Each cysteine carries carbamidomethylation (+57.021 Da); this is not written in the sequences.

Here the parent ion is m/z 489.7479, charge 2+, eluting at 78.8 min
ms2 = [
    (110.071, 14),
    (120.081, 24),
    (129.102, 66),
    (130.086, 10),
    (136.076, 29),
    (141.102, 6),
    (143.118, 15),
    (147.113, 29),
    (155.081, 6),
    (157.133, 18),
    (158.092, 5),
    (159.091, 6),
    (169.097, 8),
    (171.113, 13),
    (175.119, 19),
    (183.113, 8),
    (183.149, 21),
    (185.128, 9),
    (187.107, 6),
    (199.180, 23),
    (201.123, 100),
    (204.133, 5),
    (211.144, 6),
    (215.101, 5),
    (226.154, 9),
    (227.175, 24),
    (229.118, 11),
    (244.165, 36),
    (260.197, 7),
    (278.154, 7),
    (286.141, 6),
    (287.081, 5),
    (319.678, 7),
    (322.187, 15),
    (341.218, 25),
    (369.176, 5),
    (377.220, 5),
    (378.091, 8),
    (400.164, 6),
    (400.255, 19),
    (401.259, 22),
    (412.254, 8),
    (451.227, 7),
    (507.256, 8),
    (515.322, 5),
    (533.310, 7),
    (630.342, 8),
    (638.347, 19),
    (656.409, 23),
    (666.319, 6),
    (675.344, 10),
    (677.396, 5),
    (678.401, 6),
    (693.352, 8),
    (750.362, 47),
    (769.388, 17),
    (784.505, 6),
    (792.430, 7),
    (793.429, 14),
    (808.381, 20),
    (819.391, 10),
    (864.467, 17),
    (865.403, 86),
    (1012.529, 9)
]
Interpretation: IGDT[Formyl]IEFR
Confidence: fair, 80%
Competing matches: -
Precursor neutral mass: 977.481 Da
Ion assignments: 120.081 = immonium F, 143.118 = a2, 158.092 = y1-17, 171.113 = b2, 175.119 = y1, 286.141 = b3, 322.187 = y2, 451.227 = y3, 675.344 = y5-18, 693.352 = y5, 808.381 = y6, 865.403 = y7

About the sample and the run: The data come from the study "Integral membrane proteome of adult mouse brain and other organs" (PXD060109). Species sampled: Mus musculus. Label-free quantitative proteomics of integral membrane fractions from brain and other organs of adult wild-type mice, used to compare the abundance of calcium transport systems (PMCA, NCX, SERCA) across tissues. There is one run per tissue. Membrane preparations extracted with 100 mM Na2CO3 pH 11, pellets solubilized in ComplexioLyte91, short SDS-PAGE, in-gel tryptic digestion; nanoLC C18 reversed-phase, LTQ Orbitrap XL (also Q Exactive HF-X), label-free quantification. Digestion was done with trypsin.